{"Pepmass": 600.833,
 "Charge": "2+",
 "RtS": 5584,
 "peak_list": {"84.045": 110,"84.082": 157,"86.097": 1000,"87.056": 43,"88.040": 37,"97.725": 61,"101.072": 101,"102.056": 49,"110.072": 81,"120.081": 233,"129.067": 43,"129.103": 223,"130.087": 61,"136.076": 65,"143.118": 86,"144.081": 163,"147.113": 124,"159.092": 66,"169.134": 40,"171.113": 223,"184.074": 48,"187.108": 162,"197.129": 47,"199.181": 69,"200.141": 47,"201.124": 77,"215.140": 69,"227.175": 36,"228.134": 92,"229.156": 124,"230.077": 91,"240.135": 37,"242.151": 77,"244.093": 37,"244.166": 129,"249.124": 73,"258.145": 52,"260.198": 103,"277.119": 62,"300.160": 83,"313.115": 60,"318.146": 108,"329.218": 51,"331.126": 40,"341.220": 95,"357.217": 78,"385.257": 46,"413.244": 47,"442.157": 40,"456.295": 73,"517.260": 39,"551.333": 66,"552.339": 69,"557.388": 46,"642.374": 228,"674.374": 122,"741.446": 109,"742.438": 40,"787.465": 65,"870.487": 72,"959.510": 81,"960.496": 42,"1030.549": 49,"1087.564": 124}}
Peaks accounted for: {"84.045": "imm. E-18", "84.082": "imm. K-17", "86.097": "imm. L/I", "88.040": "imm. D", "102.056": "imm. E", "129.103": "y1-18", "130.087": "y1-17", "143.118": "a2", "147.113": "y1", "171.113": "b2", "242.151": "b3", "244.093": "internal AGD", "260.198": "y2", "357.217": "y3-18", "413.244": "internal LGIE", "674.374": "y6", "787.465": "y7", "959.510": "y9", "1030.549": "y10", "1087.564": "y11"}
Candidates:
1. LGAGDLGIEDIK 99%
PTMs: none
Formula: C52H89N13O19
Calculated mass: 1199.6398 Da
Share of listed intensity explained: 45%
Observed mass: 1199.651 Da

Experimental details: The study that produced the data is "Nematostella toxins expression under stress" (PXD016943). Sample from Nematostella vectensis. Recorded for this sample: material: whole polyps (3 females pooled); strain: North Carolina population; treatment: control (20 °C, normal conditions). The proteins underwent trypsin digestion. Fragment spectra were generated by HCD and measured on Q Exactive.